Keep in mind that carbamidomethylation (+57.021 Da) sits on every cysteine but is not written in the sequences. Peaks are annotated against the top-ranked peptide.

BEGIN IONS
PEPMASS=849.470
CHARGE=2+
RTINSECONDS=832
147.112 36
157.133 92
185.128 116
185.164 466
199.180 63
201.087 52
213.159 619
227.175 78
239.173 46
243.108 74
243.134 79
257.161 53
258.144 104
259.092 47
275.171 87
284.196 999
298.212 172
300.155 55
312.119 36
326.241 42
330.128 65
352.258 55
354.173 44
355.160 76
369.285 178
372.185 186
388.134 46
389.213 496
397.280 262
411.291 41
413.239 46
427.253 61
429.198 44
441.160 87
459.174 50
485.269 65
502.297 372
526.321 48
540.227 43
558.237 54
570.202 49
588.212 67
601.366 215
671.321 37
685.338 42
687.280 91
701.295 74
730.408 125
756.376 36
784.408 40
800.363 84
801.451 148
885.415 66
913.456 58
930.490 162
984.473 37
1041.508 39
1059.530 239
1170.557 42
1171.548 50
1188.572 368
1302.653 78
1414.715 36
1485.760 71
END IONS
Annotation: 147.112 (y1), 157.133 (AL-CO internal), 185.128 (AL internal), 185.164 (a2), 199.180 (LL-CO internal), 201.087 (EA internal), 213.159 (b2), 227.175 (LL internal), 243.108 (NQ internal), 243.134 (LE internal), 257.161 (y2-H2O), 258.144 (y2-NH3), 259.092 (EE internal), 275.171 (y2), 284.196 (b3), 298.212 (ALL internal), 300.155 (AEV internal), 312.119 (EEA-H2O internal), 330.128 (EEA internal), 369.285 (a4), 372.185 (y3-NH3), 388.134 (EEE internal), 389.213 (y3), 397.280 (b4), 413.239 (AEVI internal), 427.253 (ALLE internal), 429.198 (EAEV internal), 459.174 (EEEA internal), 485.269 (y4-NH3), 502.297 (y4), 601.366 (y5), 730.408 (y6), 801.451 (y7), 913.456 (y8-NH3), 930.490 (y8), 1059.530 (y9), 1170.557 (y10-H2O), 1171.548 (y10-NH3), 1188.572 (y10)
Putative IDs:
* LVALLEEEAEVINQK | 0.99
Modified residues: none; Elemental formula: C75H128N18O26; Calculated mass: 1696.9247 Da; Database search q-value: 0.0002; Neutral mass: 1696.925 Da

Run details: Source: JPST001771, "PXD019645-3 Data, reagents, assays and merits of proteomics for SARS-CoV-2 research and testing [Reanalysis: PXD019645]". The sample: material: cells. Protease used: trypsin. Instrument: Orbitrap Fusion Lumos.